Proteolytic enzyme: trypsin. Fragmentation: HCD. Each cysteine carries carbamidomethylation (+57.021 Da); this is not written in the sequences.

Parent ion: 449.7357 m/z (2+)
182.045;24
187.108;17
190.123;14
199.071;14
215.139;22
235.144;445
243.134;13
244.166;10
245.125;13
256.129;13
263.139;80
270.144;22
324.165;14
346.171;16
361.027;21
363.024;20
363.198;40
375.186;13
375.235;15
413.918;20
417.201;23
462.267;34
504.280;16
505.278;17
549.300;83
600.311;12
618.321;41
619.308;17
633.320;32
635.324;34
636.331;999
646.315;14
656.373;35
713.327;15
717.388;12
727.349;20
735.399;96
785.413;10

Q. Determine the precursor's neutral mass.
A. It is 897.457 Da, since (m/z − 1.00728) × 2 gives that value.

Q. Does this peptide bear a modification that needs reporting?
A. No, nothing to report.

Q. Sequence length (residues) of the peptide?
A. Length: 8 residues.

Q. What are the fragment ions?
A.
363.198 → y3
462.267 → y4
549.300 → y5
636.331 → y6
735.399 → y7
263.139 → b2
346.171 → y3-NH3
618.321 → y6-H2O
717.388 → y7-H2O
619.308 → b6-H2O
235.144 → a2
187.108 → internal VS
375.186 → internal SSVT

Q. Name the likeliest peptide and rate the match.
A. YVSSVTSR (99%)

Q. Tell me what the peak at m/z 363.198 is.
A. The peak at m/z 363.198 comes from y3, that is, the last 3 residues (TSR), charge 1+.

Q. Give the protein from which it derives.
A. Microtubule-associated protein tau (MAPT, P10636), residues 441 to 448.

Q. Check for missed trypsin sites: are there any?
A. The peptide contains none.